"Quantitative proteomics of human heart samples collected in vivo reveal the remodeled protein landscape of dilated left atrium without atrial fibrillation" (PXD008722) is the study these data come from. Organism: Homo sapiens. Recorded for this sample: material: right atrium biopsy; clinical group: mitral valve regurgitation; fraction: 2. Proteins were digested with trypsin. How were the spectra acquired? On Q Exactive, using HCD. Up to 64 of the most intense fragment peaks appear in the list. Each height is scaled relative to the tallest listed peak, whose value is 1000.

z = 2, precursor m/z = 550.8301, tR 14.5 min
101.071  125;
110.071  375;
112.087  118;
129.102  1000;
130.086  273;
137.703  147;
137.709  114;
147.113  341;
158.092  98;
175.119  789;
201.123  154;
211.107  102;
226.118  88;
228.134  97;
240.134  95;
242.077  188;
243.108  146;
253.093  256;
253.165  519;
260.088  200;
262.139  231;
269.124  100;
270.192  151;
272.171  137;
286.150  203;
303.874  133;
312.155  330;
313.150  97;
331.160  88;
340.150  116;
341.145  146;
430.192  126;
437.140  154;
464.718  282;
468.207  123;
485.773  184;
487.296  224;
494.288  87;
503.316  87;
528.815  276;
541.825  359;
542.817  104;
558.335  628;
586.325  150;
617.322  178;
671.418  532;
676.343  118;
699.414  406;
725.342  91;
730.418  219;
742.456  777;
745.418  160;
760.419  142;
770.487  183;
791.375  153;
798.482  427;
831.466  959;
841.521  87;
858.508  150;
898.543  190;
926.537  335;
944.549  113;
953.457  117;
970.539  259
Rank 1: IRTGSALVQR
Estimated probability: 0.99
Molecular formula: C46H85N17O14; Precursor error: -0.5 ppm; Protein match: Protein PML (PML, P29590); Neutral mass: 1099.646 Da; Order not fixed by the main ion series: G4-A6
Peak identities: y1 at 175.119 | y7 at 730.418 | y8 at 831.466 | y9++ at 494.288 | b2 at 270.192 | b6 at 586.325 | b7 at 699.414 | b8 at 798.482 | b9 at 926.537 | y1-NH3 at 158.092 | y2-NH3 at 286.150 | y9-NH3 at 970.539 | y9-NH3++ at 485.773 | b2-NH3 at 253.165 | a6 at 558.335 | a7 at 671.418 | a8 at 770.487 | a9 at 898.543 | precursor-H2O++ at 541.825 | immonium Q at 101.071 | immonium R-NH3 at 112.087